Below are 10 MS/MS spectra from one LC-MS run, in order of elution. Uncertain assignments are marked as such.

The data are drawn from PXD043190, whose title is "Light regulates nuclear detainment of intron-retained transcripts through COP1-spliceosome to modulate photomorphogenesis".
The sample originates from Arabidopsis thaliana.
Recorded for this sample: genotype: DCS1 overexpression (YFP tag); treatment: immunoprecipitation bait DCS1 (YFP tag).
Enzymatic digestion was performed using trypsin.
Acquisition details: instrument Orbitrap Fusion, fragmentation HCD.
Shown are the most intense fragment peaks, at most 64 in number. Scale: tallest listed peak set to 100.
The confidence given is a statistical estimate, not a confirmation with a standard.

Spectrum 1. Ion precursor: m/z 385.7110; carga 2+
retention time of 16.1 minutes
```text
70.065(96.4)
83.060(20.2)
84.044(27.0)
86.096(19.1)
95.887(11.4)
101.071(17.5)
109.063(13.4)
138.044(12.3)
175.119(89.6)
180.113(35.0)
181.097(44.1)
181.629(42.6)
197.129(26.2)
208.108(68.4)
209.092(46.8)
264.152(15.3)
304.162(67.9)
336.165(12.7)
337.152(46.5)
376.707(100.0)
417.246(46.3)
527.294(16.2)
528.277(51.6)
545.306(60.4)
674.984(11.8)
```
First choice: unknown

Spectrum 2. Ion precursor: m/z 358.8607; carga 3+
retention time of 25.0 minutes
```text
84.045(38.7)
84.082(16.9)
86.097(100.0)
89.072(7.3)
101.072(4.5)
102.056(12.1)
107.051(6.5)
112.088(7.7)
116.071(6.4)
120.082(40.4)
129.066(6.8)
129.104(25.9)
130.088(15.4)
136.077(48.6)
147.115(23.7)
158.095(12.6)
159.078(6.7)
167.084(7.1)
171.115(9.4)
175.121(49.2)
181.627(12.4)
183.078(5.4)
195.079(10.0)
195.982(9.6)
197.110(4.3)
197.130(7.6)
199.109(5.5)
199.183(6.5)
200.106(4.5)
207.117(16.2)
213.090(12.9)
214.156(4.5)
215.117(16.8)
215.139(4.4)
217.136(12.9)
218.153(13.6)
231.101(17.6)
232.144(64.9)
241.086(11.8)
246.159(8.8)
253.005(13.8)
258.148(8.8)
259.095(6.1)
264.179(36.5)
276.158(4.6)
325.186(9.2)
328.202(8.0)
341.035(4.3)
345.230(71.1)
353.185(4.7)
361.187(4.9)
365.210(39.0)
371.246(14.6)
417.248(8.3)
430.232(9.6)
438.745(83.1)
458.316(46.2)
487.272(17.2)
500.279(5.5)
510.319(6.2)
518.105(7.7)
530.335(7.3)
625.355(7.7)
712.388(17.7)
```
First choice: TPFSDRPVR (prob. 0.95)
Modifications: none
Formula: C47H75N15O14
Mass error: -1.4 ppm
Order not shown by the fragments: S4-D5, P7-V8
Peaks accounted for: 112.088: imm. R-NH3, 120.082: imm. F, 158.095: y1-NH3, 171.115: a2, 175.121: y1, 199.109: b2, 264.179: y4++, 325.186: y8+++, 365.210: y6++, 371.246: y3, 430.232: y7-NH3++, 438.745: y7++, 487.272: y8++, 510.319: y4-NH3, 625.355: y5-NH3, 712.388: y6-NH3

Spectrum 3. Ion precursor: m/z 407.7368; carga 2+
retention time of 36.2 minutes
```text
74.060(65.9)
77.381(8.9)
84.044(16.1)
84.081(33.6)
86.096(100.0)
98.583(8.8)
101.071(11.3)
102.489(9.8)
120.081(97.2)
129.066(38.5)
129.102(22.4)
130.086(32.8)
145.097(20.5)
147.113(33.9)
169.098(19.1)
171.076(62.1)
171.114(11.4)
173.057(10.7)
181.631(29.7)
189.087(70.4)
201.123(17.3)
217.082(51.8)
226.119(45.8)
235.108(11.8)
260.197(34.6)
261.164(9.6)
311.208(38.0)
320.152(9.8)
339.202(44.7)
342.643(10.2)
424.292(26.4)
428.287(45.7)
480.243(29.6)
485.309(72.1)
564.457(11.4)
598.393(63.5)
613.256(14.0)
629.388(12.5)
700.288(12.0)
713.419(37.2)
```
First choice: TDLGPALK (prob. 0.95)
Modifications: none
Formula: C36H63N9O12
Mass error: -0.7 ppm
Order not shown by the fragments: P5-A6
Peaks accounted for: 74.060: a1, 84.081: imm. K-NH3, 86.096: imm. L/I, 129.102: y1-H2O, 130.086: y1-NH3, 147.113: y1, 169.098: internal-PA, 171.114: internal-LG, 189.087: a2, 217.082: b2, 226.119: internal-GPA, 260.197: y2, 339.202: internal-LGPA, 428.287: y4, 485.309: y5, 598.393: y6, 713.419: y7

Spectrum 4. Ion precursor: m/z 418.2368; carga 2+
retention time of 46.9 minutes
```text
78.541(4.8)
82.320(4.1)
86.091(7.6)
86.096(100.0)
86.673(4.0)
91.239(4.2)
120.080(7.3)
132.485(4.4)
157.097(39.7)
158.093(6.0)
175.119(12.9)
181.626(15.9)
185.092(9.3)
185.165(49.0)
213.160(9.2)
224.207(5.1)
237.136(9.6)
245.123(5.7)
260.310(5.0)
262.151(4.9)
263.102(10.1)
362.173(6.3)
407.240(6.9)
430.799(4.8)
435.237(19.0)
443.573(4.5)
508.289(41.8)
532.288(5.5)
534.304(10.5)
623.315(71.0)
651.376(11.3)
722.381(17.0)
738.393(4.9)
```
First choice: IVDFVSR (prob. 0.85); another sequence or form (prob. 0.15)
Modifications: none
Formula: C38H62N10O11
Mass error: -1.1 ppm
Order not shown by the fragments: F4-V5
Peaks accounted for: 86.096: imm. L/I, 120.080: imm. F, 158.093: y1-NH3, 175.119: y1, 185.165: a2, 213.160: b2, 245.123: y2-NH3, 262.151: y2, 263.102: internal-DF, 362.173: internal-VDF, 508.289: y4, 623.315: y5, 722.381: y6

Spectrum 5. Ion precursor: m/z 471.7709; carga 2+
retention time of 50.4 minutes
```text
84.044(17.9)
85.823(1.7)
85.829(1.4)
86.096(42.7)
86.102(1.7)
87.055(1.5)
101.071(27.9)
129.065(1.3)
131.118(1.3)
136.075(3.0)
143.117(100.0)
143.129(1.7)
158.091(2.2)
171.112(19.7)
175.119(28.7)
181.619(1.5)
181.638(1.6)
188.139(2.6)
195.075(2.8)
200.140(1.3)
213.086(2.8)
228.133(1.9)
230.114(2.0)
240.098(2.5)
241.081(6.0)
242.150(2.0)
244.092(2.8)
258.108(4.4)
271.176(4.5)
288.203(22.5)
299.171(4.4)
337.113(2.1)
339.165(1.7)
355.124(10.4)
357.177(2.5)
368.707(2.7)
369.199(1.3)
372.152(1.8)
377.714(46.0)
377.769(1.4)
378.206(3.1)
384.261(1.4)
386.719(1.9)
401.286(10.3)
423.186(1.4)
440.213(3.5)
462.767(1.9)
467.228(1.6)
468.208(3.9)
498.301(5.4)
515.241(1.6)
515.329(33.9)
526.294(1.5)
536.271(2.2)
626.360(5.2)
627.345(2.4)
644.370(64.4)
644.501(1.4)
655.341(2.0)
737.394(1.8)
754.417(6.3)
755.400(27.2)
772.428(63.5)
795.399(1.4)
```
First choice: IGQNLEIR (prob. 0.65); another sequence or form (prob. 0.35)
Peaks accounted for: 84.044: imm. E-H2O, 86.096: imm. L/I, 87.055: imm. N, 101.071: imm. Q, 143.117: a2, 158.091: y1-NH3, 171.112: b2, 175.119: y1, 200.140: internal-NL-CO, 228.133: internal-NL, 271.176: a3, 288.203: y2, 299.171: b3, 339.165: internal-NLE-H2O, 357.177: internal-NLE, 377.714: y6-H2O++, 378.206: y6-NH3++, 386.719: y6++, 462.767: p-H2O++, 498.301: a5, 526.294: b5, 626.360: y5-H2O, 627.345: y5-NH3, 644.370: y5, 655.341: b6, 754.417: y6-H2O, 755.400: y6-NH3, 772.428: y6

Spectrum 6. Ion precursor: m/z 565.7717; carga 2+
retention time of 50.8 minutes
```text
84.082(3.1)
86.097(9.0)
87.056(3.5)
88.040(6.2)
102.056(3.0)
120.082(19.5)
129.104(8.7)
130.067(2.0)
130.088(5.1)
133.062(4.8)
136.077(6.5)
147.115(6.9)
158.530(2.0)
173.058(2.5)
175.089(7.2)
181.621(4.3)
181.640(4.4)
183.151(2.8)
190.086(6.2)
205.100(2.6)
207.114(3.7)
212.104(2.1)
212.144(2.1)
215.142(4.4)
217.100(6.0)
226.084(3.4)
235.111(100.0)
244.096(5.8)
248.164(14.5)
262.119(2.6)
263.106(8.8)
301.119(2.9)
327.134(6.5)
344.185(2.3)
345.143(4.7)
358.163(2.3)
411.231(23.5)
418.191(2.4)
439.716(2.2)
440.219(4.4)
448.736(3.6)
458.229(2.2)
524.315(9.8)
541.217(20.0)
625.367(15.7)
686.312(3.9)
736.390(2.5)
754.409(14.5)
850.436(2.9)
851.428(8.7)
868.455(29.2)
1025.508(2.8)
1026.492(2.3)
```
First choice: no reliable match

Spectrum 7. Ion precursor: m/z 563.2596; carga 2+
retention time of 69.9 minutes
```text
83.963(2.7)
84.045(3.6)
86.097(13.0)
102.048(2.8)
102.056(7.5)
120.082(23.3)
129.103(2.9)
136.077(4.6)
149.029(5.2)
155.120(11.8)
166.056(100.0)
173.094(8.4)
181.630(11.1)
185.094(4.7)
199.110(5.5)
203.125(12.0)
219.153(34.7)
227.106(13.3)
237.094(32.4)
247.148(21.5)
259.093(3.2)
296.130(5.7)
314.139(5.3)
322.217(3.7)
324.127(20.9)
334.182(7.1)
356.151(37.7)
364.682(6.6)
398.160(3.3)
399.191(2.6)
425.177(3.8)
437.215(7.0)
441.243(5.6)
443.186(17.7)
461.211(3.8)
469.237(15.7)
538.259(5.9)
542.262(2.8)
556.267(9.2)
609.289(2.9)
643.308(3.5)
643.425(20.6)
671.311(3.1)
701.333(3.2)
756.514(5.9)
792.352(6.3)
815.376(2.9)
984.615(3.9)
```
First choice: unassigned

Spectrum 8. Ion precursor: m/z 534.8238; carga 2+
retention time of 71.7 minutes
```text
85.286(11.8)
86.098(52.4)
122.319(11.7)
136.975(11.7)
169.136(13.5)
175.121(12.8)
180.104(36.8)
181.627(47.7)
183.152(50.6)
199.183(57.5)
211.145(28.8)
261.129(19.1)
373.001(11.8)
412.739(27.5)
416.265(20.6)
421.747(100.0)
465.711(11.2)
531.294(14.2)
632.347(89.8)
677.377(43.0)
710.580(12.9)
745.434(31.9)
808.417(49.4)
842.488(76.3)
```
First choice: LIPLTDGAIR (prob. 0.98)
Modifications: none
Formula: C48H85N13O14
Mass error: -0.8 ppm
Order not shown by the fragments: G7-I9
Peaks accounted for: 86.098: imm. L/I, 175.121: y1, 183.152: internal-IP-CO, 199.183: a2, 211.145: internal-IP, 412.739: y8-H2O++, 416.265: y4, 421.747: y8++, 531.294: y5, 632.347: y6, 745.434: y7, 842.488: y8

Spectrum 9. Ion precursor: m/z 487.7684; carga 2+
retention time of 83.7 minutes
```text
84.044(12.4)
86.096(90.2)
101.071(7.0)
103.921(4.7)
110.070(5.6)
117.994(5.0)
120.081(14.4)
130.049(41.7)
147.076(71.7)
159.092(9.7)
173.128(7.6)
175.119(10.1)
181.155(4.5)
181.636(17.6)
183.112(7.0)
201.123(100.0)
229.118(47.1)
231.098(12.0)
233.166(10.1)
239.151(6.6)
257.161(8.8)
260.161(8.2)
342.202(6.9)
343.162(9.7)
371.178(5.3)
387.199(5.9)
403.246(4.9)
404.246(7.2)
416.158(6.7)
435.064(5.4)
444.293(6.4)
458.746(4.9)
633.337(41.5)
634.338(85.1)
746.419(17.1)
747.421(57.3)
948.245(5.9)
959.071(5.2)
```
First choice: not identified

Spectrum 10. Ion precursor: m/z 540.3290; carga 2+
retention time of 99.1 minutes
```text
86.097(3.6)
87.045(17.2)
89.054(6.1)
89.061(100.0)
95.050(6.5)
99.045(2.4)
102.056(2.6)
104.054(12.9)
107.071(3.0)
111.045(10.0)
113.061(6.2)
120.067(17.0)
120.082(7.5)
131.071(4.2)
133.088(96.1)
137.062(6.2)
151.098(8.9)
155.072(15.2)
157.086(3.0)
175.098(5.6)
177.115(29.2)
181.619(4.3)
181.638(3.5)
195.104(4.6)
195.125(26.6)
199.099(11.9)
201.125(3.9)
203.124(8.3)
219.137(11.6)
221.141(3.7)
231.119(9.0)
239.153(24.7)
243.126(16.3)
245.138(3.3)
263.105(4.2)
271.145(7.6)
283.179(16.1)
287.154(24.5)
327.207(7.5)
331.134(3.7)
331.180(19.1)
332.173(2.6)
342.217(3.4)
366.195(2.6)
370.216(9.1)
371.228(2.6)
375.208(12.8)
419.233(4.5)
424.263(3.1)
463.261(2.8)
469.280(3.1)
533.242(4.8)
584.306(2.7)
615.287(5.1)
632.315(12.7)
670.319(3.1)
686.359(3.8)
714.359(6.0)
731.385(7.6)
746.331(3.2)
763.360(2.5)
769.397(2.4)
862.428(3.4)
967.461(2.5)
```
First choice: unknown